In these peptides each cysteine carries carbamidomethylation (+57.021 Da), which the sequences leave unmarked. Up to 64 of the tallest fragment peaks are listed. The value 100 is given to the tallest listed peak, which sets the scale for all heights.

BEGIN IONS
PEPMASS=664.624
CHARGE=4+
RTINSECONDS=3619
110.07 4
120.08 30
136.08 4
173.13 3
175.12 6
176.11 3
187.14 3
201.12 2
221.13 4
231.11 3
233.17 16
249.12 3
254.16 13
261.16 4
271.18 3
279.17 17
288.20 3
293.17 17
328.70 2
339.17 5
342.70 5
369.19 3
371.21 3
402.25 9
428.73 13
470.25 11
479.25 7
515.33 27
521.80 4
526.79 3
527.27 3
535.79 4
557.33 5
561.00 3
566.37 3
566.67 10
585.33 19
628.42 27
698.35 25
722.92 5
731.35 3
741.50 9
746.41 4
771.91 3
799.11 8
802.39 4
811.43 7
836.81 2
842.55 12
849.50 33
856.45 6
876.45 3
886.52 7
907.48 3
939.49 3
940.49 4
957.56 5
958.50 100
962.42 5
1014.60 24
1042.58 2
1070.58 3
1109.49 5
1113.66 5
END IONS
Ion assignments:
110.07 → Imm-H
120.08 → Imm-F
173.13 → internal-LS-CO
175.12 → y1
201.12 → internal-LS
233.17 → a2
254.16 → internal-RP
261.16 → b2
271.18 → y2-NH3
288.20 → y2
369.19 → internal-RPD
402.25 → y3
515.33 → y4
557.33 → y10²⁺
566.67 → y15³⁺
585.33 → internal-PRPPH
628.42 → y5
722.92 → y13²⁺
741.50 → y6
771.91 → b13²⁺
799.11 → y21³⁺
836.81 → y22³⁺
842.55 → y7
849.50 → y15²⁺
907.48 → b16²⁺
940.49 → b8-H2O
958.50 → b8
1014.60 → y9
1113.66 → y10
Assignment: FLSIERPDPRPPHVGDTLILNLR - secure
Cleavages seen: 13 of 22
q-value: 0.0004
Protein match: Complement C4-B-like (LOC113927201, A0A6J2DQU4)
Protein positions: 470-492
Organism: Zalophus californianus
Measured neutral mass: 2654.467 Da
Order taken from the database: S3-D8, P9-R10, P11-H13, G15-D16

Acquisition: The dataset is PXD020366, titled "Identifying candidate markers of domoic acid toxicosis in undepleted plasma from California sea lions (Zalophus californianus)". Species: Zalophus californianus. The sample: material: plasma, undepleted. Protein cleavage by trypsin. Analysis was carried out on Orbitrap Fusion Lumos.